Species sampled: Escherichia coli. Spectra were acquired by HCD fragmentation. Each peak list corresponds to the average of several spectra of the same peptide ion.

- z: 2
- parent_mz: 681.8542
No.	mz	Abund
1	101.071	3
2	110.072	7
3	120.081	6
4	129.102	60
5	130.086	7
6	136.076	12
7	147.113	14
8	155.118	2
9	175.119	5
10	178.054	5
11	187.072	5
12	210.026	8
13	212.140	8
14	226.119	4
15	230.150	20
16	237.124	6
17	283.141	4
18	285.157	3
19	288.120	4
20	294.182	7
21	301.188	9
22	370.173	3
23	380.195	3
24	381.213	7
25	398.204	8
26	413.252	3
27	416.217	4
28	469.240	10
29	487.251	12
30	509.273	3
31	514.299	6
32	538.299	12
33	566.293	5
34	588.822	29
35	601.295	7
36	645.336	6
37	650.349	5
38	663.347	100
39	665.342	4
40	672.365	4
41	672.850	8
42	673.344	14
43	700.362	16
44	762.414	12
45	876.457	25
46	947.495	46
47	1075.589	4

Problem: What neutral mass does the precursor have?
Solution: The expression (m/z − 1.00728) × 2 evaluates to 1361.694 Da.

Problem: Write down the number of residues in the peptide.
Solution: The peptide has 14 residues.

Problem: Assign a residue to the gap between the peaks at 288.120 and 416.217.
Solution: Taking the difference yields 128.097, in agreement with lysine (K), residue mass 128.095.

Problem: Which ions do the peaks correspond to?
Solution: F immonium (120.081) | y(1)-H2O (129.102) | y(1)-NH3 (130.086) | y(1) (147.113) | b(2) (187.072) | internal TK-H2O (212.140) | internal TK (230.150) | internal PGGA (283.141) | internal ANV (285.157) | b(3) (288.120) | y(2) (294.182) | internal TKA (301.188) | internal PGGAS (370.173) | y(3) (381.213) | b(4)-H2O (398.204) | internal KANV (413.252) | b(4) (416.217) | b(5)-H2O (469.240) | b(5) (487.251) | y(5) (509.273) | y(11)++ (538.299) | y(6) (566.293) | y(12)++ (588.822) | b(6) (601.295) | y(7)-H2O (645.336) | y(7) (663.347) | a(7) (672.365) | p-H2O++ (672.850) | p-NH3++ (673.344) | b(7) (700.362) | y(8) (762.414) | y(9) (876.457) | y(10) (947.495) | y(11) (1075.589)

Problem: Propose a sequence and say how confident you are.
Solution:
#1 ADTKANVPGGASFK (0.99)

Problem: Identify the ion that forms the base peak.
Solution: m/z 663.347 is assigned as y(7), that is, the last 7 residues (PGGASFK), charge 1+.

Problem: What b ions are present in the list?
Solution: b2, b3, b4, b5, b6 and b7.

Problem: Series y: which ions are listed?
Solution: y1, y2, y3, y5, y6, y7, y8, y9, y10, y11 and y12.

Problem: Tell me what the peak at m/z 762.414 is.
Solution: The peak at m/z 762.414 is assigned to y(8), which represents the last 8 residues (VPGGASFK), charge 1+.